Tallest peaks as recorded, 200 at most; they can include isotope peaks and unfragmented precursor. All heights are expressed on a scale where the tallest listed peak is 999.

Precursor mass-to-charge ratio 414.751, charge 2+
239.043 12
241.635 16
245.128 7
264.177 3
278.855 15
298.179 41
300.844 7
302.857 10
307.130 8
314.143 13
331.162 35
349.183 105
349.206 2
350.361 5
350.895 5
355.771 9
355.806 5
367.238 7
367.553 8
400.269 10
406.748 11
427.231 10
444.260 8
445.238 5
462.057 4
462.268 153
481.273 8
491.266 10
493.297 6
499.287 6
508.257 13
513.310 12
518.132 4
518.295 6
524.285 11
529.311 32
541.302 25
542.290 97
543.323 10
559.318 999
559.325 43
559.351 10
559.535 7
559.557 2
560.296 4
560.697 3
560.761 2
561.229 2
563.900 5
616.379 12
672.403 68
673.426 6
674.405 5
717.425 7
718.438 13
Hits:
1. GVIPLSSR: 0.99
Modifications: none | Explained intensity: 76% | Backbone bonds with an ion: 4 of 7 | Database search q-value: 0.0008 | Organism: Caulobacter vibrioides | Observed mass: 827.487 Da | Stretches of unproven order: G1-V2, S6-R8
Explained peaks: y5 (559.318); y4 (462.268); y3 (349.183); y5-NH3 (542.290); y6 (672.403); y5-H2O (541.302); y4-H2O (444.260); b4 (367.238); y2-NH3 (245.128); y4-NH3 (445.238)

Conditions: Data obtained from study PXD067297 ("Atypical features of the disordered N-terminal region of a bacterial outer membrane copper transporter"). Sample from Caulobacter vibrioides NA1000. Proteins were cut into peptides with trypsin. For these measurements the instrument was timsTOF Pro.